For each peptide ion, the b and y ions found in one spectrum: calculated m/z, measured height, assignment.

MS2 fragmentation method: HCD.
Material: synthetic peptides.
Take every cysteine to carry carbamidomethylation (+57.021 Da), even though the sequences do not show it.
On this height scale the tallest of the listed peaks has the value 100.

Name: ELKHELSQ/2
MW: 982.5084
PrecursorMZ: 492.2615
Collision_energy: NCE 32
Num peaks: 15
147.076 100 y1+
234.108 85 y2+
243.134 5 b2+
319.169 3 b5++
347.193 3 y3+
371.198 3 y6++
375.711 2 b6++
419.227 7 b7++
427.740 10 y7++
508.288 17 b4+
613.294 10 y5+
637.330 27 b5+
741.389 24 y6+
750.414 21 b6+
837.446 21 b7+

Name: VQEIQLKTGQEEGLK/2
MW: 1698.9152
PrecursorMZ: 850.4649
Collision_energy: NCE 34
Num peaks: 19
147.113 21 y1+
228.134 87 b2+
260.197 5 y2+
317.218 23 y3+
357.177 100 b3+
446.261 7 y4+
470.261 19 b4+
575.304 6 y5+
598.320 12 b5+
672.380 7 y12++
703.362 6 y6+
736.901 15 y13++
760.384 33 y7+
861.431 66 y8+
989.526 63 y9+
1102.610 46 y10+
1230.669 32 y11+
1343.753 18 y12+
1472.796 19 y13+

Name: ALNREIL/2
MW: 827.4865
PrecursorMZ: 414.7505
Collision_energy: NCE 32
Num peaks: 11
132.102 26 y1+
185.128 12 b2+
228.140 2 b4++
245.186 3 y2+
292.661 2 b5++
455.272 12 b4+
530.330 7 y4+
584.315 60 b5+
644.373 100 y5+
697.399 20 b6+
757.457 15 y6+

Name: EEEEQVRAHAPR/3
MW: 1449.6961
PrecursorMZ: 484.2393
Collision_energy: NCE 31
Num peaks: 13
175.119 5 y1+
240.638 3 y4++
259.092 9 b2+
272.172 7 y2+
343.209 12 y3+
354.207 28 y6++
403.741 32 y7++
467.770 46 y8++
480.268 6 y4+
532.291 57 y9++
551.305 5 y5+
596.813 100 y10++
661.334 17 y11++

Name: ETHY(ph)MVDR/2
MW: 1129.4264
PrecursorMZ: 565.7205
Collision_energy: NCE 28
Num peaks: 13
175.119 26 y1+
290.146 8 y2+
368.156 4 b3+
389.214 7 y3+
450.675 100 y6++
501.199 31 y7++
520.255 21 y4+
611.186 3 b4+
742.227 1 b5+
763.284 47 y5+
841.295 2 b6+
900.343 12 y6+
956.322 4 b7+

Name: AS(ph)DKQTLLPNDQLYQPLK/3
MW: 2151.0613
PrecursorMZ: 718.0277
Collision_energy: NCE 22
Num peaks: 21
147.113 2 y1+
357.250 8 y3+
412.681 3 b7++
469.223 5 b8++
485.308 4 y4+
502.774 1 y8++
608.322 100 y10++
648.372 9 y5+
664.864 15 y11++
696.314 4 b12++
711.271 1 b6+
752.856 4 b13++
761.456 5 y6+
824.355 10 b7+
889.514 3 y7+
898.417 3 b15++
937.439 21 b8+
1003.485 1 b17++
1004.541 3 y8+
1118.584 3 y9+
1215.637 16 y10+

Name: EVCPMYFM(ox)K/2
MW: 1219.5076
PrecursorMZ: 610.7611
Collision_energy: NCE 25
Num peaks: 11
147.113 4 y1+
229.118 10 b2+
294.148 4 y2+
389.149 11 b3+
416.690 23 y6++
441.217 13 y3+
496.706 64 y7++
604.280 13 y4+
735.320 6 y5+
832.373 100 y6+
992.404 25 y7+

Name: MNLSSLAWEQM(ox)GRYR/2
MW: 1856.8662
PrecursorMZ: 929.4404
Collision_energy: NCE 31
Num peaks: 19
175.119 68 y1+
246.091 100 b2+
338.182 29 y2+
359.175 51 b3+
446.207 14 b4+
533.239 9 b5+
551.305 17 y4+
571.264 6 y8++
606.783 11 y9++
646.323 17 b6+
663.325 8 y10++
717.360 28 b7+
806.899 17 y13++
826.399 29 y6+
863.920 11 y14++
903.439 17 b8+
955.441 8 y7+
1032.482 17 b9+
1212.558 8 y9+

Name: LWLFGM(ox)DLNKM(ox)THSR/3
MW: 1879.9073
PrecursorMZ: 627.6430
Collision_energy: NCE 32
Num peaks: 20
175.119 13 y1+
262.151 6 y2+
300.171 75 b2+
399.210 7 y3+
413.255 6 b3+
500.258 8 y4+
501.761 3 y8++
559.275 7 y9++
632.792 5 y10++
647.293 8 y5+
661.303 35 y11++
734.837 64 y12++
741.860 3 b12++
775.388 6 y6+
791.379 100 y13++
884.419 10 y14++
889.431 9 y7+
1002.515 5 y8+
1117.542 4 y9+
1321.599 3 y11+

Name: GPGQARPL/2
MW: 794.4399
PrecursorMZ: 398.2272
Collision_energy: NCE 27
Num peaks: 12
155.081 24 b2+
212.103 8 b3+
229.155 12 y2+
332.680 2 b7++
340.162 9 b4+
369.716 54 y7++
385.256 10 y3+
411.199 1 b5+
456.293 51 y4+
567.300 12 b6+
584.352 18 y5+
641.373 100 y6+

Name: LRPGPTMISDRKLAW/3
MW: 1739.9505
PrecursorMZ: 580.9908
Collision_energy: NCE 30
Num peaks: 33
205.097 100 y1+
261.163 15 b5++
270.192 35 b2+
276.134 54 y2+
311.687 22 b6++
337.211 35 y5++
377.207 31 b7++
389.218 2 y3+
394.724 3 y6++
424.267 14 b4+
433.749 13 b8++
438.240 15 y7++
477.265 6 b9++
494.782 20 y8++
517.313 3 y4+
560.303 11 y9++
612.830 9 b11++
622.367 48 b6+
659.353 4 y11++
673.414 5 y5+
676.877 32 b12++
687.864 4 y12++
733.419 42 b13++
736.390 32 y13++
753.408 58 b7+
768.938 88 b14++
788.441 9 y6+
866.492 5 b8+
875.473 50 y7+
988.557 18 y8+
1068.551 8 b10+
1119.598 4 y9+
1220.646 1 y10+